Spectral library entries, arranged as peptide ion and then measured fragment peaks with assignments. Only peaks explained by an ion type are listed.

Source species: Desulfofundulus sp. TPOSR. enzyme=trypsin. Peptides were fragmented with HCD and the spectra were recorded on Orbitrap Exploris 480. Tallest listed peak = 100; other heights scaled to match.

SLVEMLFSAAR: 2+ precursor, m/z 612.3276
120.082 <44%> immonium F
173.130 <43%> a(2)
201.125 <70%> b(2)
229.119 <22%> VE internal
300.197 <13%> b(3)
404.224 <30%> y(4)
551.295 <56%> y(5)
664.382 <39%> y(6)
795.416 <58%> y(7)
924.463 <100%> y(8)
1023.532 <49%> y(9)
Confidence in the match: 0.99